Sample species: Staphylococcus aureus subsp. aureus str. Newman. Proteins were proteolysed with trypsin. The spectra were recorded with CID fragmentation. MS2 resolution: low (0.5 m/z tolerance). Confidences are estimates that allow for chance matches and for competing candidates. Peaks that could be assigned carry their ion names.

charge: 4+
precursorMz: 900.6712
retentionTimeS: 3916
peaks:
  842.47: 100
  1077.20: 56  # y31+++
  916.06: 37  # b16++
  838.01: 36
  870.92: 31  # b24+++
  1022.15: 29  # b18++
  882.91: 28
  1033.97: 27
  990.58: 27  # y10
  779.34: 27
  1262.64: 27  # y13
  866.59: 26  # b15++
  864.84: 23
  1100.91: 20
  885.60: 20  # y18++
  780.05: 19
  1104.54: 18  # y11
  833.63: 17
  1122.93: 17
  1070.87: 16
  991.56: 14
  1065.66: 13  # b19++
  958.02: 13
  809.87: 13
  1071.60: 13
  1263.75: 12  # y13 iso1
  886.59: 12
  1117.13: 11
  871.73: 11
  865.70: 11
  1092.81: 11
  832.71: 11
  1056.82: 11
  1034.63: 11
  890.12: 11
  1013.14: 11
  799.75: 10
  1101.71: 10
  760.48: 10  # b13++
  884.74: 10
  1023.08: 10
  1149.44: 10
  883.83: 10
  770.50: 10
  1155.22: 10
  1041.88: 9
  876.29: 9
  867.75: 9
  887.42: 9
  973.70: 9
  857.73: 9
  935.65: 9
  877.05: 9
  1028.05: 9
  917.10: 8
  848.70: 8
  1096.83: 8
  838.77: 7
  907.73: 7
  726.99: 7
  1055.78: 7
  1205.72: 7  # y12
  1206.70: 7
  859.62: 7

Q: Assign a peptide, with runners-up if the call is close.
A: AYHENNGEGHR[+10.0083]DEVIVPDSAHGTNPASASFAGFK[+8.0142] (near certain, 99%)

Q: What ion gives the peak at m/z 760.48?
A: The m/z 760.48 peak is b13++, meaning the first 13 residues (AYHENNGEGHRDE), charge 2+.